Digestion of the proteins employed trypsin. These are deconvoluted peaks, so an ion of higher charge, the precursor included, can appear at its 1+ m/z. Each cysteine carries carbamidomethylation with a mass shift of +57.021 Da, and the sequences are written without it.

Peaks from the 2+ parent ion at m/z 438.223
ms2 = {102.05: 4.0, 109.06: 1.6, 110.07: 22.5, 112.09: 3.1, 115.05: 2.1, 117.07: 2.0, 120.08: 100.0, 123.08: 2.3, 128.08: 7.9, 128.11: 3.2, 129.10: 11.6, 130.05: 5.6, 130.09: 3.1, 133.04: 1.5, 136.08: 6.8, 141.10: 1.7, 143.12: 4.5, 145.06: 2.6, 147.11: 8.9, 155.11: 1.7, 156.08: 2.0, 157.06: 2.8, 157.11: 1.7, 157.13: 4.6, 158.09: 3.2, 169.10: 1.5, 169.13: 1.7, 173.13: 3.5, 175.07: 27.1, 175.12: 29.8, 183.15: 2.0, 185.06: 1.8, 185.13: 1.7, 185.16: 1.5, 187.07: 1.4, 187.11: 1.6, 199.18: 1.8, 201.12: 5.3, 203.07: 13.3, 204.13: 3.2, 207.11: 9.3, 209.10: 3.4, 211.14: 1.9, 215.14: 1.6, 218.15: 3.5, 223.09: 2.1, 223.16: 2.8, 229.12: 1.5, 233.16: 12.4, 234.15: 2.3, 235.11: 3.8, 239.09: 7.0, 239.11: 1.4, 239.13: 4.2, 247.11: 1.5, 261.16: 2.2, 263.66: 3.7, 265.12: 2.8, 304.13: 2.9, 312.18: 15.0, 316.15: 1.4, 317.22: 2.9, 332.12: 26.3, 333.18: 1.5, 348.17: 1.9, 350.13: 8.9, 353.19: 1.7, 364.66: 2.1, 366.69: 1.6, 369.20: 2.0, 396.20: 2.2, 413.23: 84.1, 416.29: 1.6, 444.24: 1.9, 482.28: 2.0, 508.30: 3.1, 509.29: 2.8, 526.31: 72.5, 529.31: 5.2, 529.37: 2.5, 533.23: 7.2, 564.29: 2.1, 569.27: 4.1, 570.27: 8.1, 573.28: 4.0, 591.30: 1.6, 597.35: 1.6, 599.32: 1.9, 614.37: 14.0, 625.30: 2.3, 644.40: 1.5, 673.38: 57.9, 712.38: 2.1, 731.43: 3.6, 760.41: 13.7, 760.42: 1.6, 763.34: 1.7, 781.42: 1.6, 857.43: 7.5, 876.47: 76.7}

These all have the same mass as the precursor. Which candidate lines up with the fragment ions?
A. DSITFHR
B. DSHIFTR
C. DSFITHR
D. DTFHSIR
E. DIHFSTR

Pick C, DSFITHR.

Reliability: 99%
What each peak is:
175.12 y1
312.18 y2
413.23 y3
526.31 y4
263.66 y4++
673.38 y5
760.41 y6
203.07 b2
350.13 b3
157.11 y1-H2O
158.09 y1-NH3
396.20 y3-NH3
508.30 y4-H2O
509.29 y4-NH3
185.06 b2-H2O
332.12 b3-H2O
175.07 a2
207.11 int. SF-CO
215.14 int. IT
233.16 int. FI-CO
235.11 int. SF
239.11 int. TH
261.16 int. FI
110.07 imm H
112.09 imm R-NH3
120.08 imm F